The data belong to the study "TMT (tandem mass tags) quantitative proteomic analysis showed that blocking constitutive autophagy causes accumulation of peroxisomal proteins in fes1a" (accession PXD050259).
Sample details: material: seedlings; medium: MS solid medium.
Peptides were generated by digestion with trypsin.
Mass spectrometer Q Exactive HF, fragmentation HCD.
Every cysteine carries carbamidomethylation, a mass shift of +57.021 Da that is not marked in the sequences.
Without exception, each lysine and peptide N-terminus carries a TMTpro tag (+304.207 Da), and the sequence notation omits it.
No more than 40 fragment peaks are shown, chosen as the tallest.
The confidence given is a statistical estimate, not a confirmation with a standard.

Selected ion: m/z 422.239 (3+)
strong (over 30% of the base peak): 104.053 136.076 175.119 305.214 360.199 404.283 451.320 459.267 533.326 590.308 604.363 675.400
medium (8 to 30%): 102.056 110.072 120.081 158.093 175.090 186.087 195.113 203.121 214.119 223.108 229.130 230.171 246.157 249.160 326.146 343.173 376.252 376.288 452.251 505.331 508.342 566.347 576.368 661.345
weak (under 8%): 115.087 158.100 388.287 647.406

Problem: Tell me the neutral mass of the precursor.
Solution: 1263.695 Da, obtained as 3 × (m/z − 1.00728).

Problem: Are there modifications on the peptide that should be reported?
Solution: None to report.

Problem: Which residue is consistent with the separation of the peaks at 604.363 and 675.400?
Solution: The gap amounts to 71.037; the matching residue is alanine (A) at residue mass 71.037.

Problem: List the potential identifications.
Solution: VEAAMVNAR
Confidence: almost certain, 99%
Next best: none

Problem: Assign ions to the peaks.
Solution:
102.056	imm E
104.053	imm M
158.093	y1-NH3+
175.119	y1+
186.087	int NA
214.119	int VN
229.130	y2-NH3+
246.157	y2+
305.214	cleaved tag
343.173	y3-NH3+
360.199	y3+
376.288	a1+
404.283	b1+
459.267	y4+
505.331	a2+
533.326	b2+
576.368	a3+
590.308	y5+
604.363	b3+
647.406	a4+
661.345	y6+
675.400	b4+

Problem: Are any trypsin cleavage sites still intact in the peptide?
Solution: No site was missed.

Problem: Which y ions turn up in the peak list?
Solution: y1, y2, y3, y4, y5 and y6.